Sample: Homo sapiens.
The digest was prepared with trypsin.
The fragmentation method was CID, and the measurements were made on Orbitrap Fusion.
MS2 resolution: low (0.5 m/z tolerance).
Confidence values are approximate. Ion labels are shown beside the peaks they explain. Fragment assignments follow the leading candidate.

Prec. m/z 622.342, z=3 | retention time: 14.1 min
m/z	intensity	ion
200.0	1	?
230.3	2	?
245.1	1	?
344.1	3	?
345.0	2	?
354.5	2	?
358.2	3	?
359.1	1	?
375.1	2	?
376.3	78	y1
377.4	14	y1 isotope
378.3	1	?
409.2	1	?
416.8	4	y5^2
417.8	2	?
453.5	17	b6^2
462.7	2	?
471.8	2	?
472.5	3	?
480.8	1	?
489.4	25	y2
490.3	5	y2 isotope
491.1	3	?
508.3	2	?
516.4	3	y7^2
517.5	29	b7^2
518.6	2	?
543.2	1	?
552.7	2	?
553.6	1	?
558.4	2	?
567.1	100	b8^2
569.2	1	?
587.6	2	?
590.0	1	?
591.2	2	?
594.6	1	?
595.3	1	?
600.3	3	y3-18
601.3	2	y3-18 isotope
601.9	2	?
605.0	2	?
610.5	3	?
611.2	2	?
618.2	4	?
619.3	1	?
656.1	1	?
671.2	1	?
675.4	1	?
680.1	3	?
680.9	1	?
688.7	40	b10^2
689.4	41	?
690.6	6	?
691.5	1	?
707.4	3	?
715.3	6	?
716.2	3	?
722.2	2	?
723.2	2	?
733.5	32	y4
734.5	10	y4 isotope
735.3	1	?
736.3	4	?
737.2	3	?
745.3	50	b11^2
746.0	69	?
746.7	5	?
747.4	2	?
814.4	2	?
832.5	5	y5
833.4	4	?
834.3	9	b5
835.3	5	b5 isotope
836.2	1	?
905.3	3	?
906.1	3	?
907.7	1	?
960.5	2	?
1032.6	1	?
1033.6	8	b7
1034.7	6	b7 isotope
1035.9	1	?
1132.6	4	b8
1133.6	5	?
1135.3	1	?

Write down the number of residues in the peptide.
Number of residues: 12.

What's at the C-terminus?
K, lysine.

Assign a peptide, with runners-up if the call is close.
(tmt)-VM(ox)ETQAQVDELK(tmt)
Confidence in the match: 99%

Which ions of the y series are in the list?
y1, y2, y4, y5 and y7.

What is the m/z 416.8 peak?
Peak m/z 416.8 -> y5^2: the last 5 residues (VDELK), charge 2+.